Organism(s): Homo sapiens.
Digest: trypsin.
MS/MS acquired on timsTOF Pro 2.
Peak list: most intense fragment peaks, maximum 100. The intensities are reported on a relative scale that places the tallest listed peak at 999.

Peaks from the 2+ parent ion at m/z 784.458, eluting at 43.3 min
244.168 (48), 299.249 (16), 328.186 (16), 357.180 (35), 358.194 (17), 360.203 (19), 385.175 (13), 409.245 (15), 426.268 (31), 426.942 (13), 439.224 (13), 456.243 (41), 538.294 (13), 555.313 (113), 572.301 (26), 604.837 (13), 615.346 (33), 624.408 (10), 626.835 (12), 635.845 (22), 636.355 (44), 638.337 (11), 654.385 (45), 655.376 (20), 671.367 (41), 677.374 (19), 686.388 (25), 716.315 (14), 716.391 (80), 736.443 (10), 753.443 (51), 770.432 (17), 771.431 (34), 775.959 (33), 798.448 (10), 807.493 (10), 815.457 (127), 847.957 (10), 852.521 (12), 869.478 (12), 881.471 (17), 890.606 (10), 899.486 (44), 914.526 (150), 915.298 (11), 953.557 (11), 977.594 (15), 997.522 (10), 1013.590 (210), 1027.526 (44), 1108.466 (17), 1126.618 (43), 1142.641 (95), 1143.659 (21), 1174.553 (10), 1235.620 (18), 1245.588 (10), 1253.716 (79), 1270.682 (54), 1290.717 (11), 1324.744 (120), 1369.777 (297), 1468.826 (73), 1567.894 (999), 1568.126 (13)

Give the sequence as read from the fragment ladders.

The precursor, m/z 784.458 with charge state 2+, has neutral mass 1566.901 Da.

y ladder, read from the C-terminal end, beginning with water plus a proton (19.018):
y2 244.168: +225.150 = a gap (could be K + P, in either order)
y 615.346: +371.178 = residues not identified by this step
y 716.391: +101.045 = T
y 815.457: +99.066 = V
y 914.526: +99.069 = V
y 1013.590: +99.064 = V
y 1142.641: +129.051 = E
y 1270.682: +128.041 = Q
y 1468.826: +198.144 = a mass that would fit V + V
Difference between MH+ and the last y ion: 99.08 = V

The b ladder begins at 1.007 (a proton) and is read from the N-terminus:
b 426.268: +425.261 = residues not identified by this step
b 555.313: +129.045 = E
b 654.385: +99.072 = V
b 753.443: +99.058 = V
b 852.521: +99.078 = V
b 953.557: +101.036 = T
b 1324.744: +371.187 = residues not identified by this step
Gap from the last b ion to MH+ - H2O: 225.15 = a gap (could be K + P, in either order)

These steps get as far as V<gap 198.144>QEVVVT<gap 371.187><gap 225.150>, leaving the gaps open.

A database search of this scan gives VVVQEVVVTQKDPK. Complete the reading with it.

Gap 198.144 -> VV (198.137)
Gap 371.187 -> QKD (371.180)
Gap 225.150 -> PK (225.148)
The peptide's calculated mass is 1566.898 Da.

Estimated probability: 0.99
Peaks accounted for: 1567.89 -> precursor; 1369.78 -> y12; 1013.59 -> y9; 914.53 -> y8; 815.46 -> y7; 1324.74 -> b12; 555.31 -> b5; 1142.64 -> y10; 716.39 -> y6; 1468.83 -> y13; 1270.68 -> y11; 753.44 -> b7; 244.17 -> y2; 654.39 -> b6; 456.24 -> int VVQE; 615.35 -> y5; 426.27 -> b4; 635.85 -> y11(2+); 328.19 -> int EVV; 409.25 -> b4-NH3; 538.29 -> b5-NH3; 852.52 -> b8; 953.56 -> b9; 798.45 -> y7-NH3